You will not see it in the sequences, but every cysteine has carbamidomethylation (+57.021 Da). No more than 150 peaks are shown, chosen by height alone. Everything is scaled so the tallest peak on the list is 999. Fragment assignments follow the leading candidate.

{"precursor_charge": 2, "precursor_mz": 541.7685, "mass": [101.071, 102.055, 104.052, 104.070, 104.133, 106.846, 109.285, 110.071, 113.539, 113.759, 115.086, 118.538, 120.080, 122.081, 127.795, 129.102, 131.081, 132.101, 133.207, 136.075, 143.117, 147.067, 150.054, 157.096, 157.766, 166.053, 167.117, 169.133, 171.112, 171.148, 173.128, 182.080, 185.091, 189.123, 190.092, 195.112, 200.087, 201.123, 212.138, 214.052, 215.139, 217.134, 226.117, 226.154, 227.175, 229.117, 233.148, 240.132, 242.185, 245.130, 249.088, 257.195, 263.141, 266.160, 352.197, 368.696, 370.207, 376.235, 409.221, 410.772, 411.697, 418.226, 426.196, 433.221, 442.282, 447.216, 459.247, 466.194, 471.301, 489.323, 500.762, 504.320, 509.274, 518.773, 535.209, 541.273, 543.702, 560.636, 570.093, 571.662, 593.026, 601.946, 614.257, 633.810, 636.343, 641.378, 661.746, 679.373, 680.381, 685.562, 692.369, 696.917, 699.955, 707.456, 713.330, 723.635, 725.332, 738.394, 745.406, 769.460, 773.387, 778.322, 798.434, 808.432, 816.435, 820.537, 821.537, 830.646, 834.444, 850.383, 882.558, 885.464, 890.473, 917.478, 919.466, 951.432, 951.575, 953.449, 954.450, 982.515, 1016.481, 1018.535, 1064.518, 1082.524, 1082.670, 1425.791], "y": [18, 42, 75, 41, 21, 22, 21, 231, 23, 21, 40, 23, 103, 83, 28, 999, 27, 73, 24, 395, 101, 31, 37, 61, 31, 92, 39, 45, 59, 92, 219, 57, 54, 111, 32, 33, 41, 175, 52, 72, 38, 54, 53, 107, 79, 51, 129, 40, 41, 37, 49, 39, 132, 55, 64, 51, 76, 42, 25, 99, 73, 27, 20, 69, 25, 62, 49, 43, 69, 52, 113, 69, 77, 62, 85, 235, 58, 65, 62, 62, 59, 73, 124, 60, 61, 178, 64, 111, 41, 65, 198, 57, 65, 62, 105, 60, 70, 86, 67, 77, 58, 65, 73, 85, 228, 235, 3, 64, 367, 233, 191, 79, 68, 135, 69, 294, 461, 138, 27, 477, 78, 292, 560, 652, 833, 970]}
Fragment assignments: y1 at 132.101, y2 at 233.148, y3 at 370.207, y7 at 834.444, b2 at 249.088, b5 at 614.257, b6 at 713.330, b7 at 850.383, b8 at 951.432, y2-18 at 215.139, y3-18 at 352.197, y6-18 at 679.373, y7-18 at 816.435, y8-64 at 917.478, b2-64 at 185.091, prec at 1082.524, imm(M) at 104.052, imm(H) at 110.071, y6-18+i at 680.381
Matches:
#1 TM[Oxidation]HDLVHTI, secure
Modified residues: oxidation on M2 | Calculated monoisotopic mass: 1081.5226 Da | Precursor error: -0.2 ppm | Backbone bonds with an ion: 5 of 8 | Protein: Serologically defined colon cancer antigen 8 (SDCCAG8, Q86SQ7) | Measured neutral mass: 1081.522 Da

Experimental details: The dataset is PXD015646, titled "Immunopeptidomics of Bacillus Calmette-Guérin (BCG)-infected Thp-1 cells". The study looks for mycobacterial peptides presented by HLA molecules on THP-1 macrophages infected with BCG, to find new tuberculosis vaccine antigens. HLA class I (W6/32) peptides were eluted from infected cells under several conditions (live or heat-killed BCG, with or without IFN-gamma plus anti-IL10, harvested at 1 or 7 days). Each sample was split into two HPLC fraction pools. Undigested sample; no protease applied. What were the spectra measured on? Orbitrap Fusion Lumos.